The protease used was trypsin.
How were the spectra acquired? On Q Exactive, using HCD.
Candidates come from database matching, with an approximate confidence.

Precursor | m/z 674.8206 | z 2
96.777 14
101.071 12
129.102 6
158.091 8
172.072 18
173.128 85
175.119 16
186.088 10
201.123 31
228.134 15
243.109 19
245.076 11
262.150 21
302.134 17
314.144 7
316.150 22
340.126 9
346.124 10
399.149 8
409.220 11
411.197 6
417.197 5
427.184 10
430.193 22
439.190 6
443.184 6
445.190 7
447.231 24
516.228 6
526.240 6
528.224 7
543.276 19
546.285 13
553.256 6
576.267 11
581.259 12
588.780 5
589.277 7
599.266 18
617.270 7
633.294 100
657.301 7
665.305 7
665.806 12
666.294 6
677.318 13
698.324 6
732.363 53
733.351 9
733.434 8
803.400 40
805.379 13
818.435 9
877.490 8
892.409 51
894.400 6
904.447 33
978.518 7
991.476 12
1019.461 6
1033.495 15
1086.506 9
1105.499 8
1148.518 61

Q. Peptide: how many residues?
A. Number of residues: 14.

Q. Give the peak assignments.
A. 158.091 -> y1-NH3; 173.128 -> a2; 175.119 -> y1; 201.123 -> b2; 228.134 -> int AVG; 245.076 -> int DE; 302.134 -> int ETA; 316.150 -> b3; 346.124 -> int DET; 417.197 -> a4; 427.184 -> b4-H2O; 445.190 -> b4; 447.231 -> y5; 528.224 -> b5-H2O; 576.267 -> y6; 599.266 -> b6-H2O; 633.294 -> y7; 732.363 -> y8; 803.400 -> y9; 904.447 -> y10; 1033.495 -> y11; 1148.518 -> y12

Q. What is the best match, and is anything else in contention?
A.
* TVDETAVGEGGSAR 99%

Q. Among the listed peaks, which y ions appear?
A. y1, y5, y6, y7, y8, y9, y10, y11 and y12.

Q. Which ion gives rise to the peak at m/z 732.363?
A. m/z 732.363 is due to y8, that is, the last 8 residues (VGEGGSAR), charge 1+.

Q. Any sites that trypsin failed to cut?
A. There are none.